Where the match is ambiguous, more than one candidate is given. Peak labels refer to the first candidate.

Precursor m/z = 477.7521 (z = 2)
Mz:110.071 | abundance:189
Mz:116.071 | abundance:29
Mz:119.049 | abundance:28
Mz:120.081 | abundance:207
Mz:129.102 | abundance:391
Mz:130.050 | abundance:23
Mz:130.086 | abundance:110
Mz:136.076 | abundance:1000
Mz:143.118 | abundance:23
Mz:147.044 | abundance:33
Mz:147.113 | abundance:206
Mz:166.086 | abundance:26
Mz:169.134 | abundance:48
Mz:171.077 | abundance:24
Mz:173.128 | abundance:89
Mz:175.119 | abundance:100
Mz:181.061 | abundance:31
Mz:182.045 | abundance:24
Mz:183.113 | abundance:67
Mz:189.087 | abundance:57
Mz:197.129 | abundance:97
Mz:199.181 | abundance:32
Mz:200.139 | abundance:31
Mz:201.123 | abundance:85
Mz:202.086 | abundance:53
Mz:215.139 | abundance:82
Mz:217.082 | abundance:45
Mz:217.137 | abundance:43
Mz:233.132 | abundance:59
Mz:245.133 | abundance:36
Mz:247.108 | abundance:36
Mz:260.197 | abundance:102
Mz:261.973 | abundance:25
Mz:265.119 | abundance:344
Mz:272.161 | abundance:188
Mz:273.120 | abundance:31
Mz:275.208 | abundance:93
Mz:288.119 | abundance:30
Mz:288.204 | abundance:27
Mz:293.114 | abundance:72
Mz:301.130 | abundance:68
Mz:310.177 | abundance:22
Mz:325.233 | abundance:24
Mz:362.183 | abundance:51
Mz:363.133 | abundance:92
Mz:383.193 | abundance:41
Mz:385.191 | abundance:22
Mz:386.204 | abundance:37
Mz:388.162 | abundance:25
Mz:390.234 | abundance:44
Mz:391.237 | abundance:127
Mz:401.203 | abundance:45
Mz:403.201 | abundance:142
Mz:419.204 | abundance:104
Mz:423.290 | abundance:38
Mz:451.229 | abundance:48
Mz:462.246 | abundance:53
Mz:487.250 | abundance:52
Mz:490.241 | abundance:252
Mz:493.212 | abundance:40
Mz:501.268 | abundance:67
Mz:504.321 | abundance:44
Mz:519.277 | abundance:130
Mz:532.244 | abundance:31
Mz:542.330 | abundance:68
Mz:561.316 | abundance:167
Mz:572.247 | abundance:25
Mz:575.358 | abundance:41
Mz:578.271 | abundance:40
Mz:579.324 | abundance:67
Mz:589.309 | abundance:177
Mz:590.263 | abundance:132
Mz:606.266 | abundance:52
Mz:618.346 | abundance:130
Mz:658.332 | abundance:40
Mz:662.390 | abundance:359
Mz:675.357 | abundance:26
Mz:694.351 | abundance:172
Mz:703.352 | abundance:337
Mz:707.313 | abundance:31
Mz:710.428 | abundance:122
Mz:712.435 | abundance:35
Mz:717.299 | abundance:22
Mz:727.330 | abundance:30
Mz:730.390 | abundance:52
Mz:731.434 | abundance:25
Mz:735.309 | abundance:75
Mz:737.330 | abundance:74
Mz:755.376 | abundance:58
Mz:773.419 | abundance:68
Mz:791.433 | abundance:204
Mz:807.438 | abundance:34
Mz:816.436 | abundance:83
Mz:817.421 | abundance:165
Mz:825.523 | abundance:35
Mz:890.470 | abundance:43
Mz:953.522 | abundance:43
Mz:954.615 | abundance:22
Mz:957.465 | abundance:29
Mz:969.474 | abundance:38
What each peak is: {"y1-H2O": 129.102, "y1-NH3": 130.086, "imm(Y)": 136.076, "y1": 147.113, "y2": 260.197, "a2": 265.119, "int. SAI": 272.161, "int. ESA": 288.119, "b2": 293.114, "y3": 391.237, "int. ESAI": 401.203, "int. SAIM": 403.201, "y4": 504.321, "y5": 575.358, "y6": 662.390, "y7-H2O": 773.419, "y7": 791.433}
Proposed peptide: YESAIMIK
Assignment confidence: 0.99
Formula: C43H71N9O13S
Intensity explained: 39%
Bonds covered: 7 of 7
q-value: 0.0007
Neutral mass: 953.490 Da

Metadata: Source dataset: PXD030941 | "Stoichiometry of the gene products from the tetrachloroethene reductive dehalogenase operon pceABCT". Protease used: trypsin. Tandem mass spectra were obtained on Orbitrap Exploris 480.